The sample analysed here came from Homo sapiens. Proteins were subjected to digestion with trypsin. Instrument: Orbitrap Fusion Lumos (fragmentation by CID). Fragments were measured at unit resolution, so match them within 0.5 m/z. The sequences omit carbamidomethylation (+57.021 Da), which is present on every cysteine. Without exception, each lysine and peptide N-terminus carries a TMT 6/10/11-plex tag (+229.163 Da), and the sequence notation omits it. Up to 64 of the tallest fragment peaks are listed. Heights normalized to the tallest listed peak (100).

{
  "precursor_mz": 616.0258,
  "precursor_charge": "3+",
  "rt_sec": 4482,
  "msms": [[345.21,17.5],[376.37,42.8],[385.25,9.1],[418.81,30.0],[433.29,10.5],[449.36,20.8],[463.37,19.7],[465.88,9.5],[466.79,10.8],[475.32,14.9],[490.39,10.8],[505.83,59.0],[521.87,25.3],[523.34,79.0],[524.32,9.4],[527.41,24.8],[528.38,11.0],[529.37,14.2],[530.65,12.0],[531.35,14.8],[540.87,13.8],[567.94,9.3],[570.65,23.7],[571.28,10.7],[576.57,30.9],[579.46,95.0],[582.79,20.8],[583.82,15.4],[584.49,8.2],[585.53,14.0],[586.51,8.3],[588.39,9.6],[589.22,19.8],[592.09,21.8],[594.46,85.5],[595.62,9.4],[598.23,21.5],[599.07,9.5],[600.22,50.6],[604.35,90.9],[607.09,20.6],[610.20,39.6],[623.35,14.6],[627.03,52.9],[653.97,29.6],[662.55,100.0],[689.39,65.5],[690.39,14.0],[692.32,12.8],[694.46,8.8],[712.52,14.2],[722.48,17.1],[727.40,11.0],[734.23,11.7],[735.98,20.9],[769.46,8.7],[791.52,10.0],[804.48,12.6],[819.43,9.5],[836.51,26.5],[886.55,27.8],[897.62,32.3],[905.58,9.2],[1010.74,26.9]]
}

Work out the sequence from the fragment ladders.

Precursor m/z 616.0258 at 3+ works out to 1845.056 Da neutral mass.

The y-ion series, read from the C-terminus, with a start of 19.018 (water plus a proton):
y1 376.37: +357.35 = K(+229.16)
y2 523.34: +146.97 = perhaps F, or M(+15.99)
y3 594.46: +71.12 = A
y4 722.48: +128.02 = Q
y5 836.51: +114.03 = N
Gap between the last y ion and the whole peptide (MH+): 1009.55 = a gap, left open

With a proton (1.007) as the starting point, the b ladder from the N-terminus reads:
b ion 527.41: +526.40 = perhaps C(+57.02) + H, after taking off the terminal +229.16 (order unknown)
b ion 584.49: +57.08 = G
b ion 712.52: +128.03 = Q
b ion 769.46: +56.94 = G
b ion 897.62: +128.16 = Q
b ion 1010.74: +113.12 = L/I

What the steps support is (526.40 Da)GQGQLNQA(146.97 Da)K; they leave the rest open. L stands for leucine or isoleucine, which have the same mass.

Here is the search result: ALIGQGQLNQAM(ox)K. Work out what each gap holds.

- (tmt)-ALI: calculated 526.368, observed 526.40
- M(ox): calculated 147.035, observed 146.97
Calculated mass 1845.055 Da; observed 1845.056 Da.

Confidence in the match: very high, 99%
Peak identities:
376.37: y1
385.25: b6 2+
449.36: b7 2+
475.32: y6 2+
505.83: b8 2+
523.34: y2
524.32: y2 isotope
527.41: b3
528.38: b3 isotope
567.94: y8 2+
584.49: b4
594.46: y3
595.62: y3 isotope
610.20: precursor-H2O 3+
627.03: b10 2+
662.55: b11 2+
712.52: b5
722.48: y4
735.98: b12 2+
769.46: b6
836.51: y5
897.62: b7
1010.74: b8